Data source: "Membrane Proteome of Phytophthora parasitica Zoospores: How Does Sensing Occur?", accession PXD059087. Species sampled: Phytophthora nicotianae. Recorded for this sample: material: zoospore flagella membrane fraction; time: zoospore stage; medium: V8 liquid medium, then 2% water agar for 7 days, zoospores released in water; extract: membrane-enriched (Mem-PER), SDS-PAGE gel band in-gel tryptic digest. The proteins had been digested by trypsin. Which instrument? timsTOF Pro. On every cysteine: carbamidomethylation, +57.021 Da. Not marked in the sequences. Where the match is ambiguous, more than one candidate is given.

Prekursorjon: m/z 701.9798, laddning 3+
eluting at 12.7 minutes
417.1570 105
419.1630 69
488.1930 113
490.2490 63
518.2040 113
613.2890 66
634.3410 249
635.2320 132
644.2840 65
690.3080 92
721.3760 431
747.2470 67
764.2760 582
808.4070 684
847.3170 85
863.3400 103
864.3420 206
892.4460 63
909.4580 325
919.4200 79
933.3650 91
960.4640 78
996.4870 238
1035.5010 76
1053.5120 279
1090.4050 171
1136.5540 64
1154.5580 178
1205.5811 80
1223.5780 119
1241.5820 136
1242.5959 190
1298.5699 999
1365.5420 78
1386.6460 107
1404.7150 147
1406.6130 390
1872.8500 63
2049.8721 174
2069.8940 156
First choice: ACNAAM(+15.99)EVSTGSTSSGSTEIK
Estimated probability: 0.99
Molecular formula: C81H138N24O37S2
Intensity explained: 57%
Bonds covered: 13 of 20
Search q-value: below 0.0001
Neutral mass: 2102.918 Da
Fragment assignments: y6 = 634.3410, y7 = 721.3760, y8 = 808.4070, y9 = 909.4580, y10 = 996.4870, y11 = 1053.5120, y12 = 1154.5580, y13 = 1241.5820, y19 = 1872.8500, b4 = 417.1570, b5 = 488.1930, b6 = 635.2320, b7 = 764.2760, b8 = 863.3400, y11-18 = 1035.5010, y12-18 = 1136.5540, y13-18 = 1223.5780, b7-17 = 747.2470, b14-18 = 1365.5420, AAM(+15.99)E internal = 419.1630, y13 13C = 1242.5959